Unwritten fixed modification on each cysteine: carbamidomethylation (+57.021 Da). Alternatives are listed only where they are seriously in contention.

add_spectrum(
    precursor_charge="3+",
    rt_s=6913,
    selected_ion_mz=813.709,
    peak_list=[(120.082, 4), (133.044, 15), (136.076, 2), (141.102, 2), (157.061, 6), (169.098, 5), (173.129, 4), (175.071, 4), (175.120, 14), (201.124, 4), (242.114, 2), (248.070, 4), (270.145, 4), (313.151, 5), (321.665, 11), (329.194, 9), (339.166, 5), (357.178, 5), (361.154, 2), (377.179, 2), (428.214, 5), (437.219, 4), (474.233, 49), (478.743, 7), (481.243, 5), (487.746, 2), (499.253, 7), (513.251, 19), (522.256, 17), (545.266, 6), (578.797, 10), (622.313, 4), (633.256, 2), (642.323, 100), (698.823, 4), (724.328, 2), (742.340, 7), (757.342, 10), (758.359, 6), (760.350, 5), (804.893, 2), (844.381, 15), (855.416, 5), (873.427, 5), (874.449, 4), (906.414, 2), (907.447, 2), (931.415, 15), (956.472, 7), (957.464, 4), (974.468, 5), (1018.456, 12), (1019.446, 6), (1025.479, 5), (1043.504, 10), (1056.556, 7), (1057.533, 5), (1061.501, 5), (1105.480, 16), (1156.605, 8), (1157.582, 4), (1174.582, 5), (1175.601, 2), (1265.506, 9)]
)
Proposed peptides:
  SPGASVSSSLTSLCSSSSDPAPSDR, probability 0.99
Mods: only the fixed ones
Formula: C96H159N29O43S
Matched intensity: 70%
Backbone bonds with an ion: 18 of 24
Protein match: NHS-like protein 3 (NHSL3, Q9P206)
Location: 562-586
Annotated peaks: 175.120 -> y_1, 377.179 -> y_3, 474.233 -> y_4, 545.266 -> y_5, 642.323 -> y_6, 321.665 -> y_6++, 757.342 -> y_7, 844.381 -> y_8, 931.415 -> y_9, 1018.456 -> y_10, 1105.480 -> y_11, 1265.506 -> y_12, 633.256 -> y_12++, 242.114 -> b_3, 313.151 -> b_4, 499.253 -> b_6, 760.350 -> b_9, 873.427 -> b_10, 974.468 -> b_11, 1061.501 -> b_12, 1174.582 -> b_13, 481.243 -> b_6-H2O, 742.340 -> b_9-H2O, 855.416 -> b_10-H2O, 956.472 -> b_11-H2O, 1043.504 -> b_12-H2O, 141.102 -> internal PA-CO, 157.061 -> internal SS-H2O, 169.098 -> internal PA, 173.129 -> internal SL-CO, 175.071 -> internal SS, 201.124 -> internal SL, 248.070 -> internal CS, 361.154 -> internal SLC, 133.044 -> imm C(cam)

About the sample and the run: Species: Homo sapiens. Sample conditions: material: colorectal tissue, microdissected cells (FFPE); clinical group: adenoma. Enzymatic digestion was performed using trypsin. The data were collected using HCD fragmentation.